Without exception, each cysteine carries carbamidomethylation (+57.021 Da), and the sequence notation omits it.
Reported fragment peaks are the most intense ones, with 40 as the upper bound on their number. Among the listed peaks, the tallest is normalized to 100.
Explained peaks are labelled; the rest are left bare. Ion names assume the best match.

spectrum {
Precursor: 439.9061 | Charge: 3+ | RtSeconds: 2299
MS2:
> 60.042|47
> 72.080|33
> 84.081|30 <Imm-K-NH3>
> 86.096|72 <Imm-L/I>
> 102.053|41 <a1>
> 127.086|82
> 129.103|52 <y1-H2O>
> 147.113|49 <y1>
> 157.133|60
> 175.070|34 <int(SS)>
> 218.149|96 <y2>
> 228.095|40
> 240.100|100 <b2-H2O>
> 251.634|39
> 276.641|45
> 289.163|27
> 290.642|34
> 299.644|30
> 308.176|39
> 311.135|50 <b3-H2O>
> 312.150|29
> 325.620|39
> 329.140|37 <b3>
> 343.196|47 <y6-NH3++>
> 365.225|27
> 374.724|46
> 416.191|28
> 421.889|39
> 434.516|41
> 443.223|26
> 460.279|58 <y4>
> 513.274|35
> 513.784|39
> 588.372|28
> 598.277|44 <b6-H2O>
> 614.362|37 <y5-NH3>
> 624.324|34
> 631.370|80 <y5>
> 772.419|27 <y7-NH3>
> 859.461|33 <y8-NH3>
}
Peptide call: EQALSSAK[+43.0058]LEAK (0.40)
Precursor neutral mass: 1316.696 Da

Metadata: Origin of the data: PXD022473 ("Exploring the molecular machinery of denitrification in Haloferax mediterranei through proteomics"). Sampled organism(s): Haloferax mediterranei ATCC 33500. Experimental condition: strain: R-4 (ATCC 33500); material: membrane fraction (detergent micelles); genotype: wild type; treatment: anaerobic with 50 mM nitrate (denitrifying); time: 6 days anaerobic incubation; medium: 20% salt water with 0.5% yeast extract; extract: Triton X-100 solubilised membrane proteins; method: reversed-phase peptide LC, positive ESI QTOF, Auto MS/MS. The peptides result from digestion with trypsin. Method used for fragmentation: CID.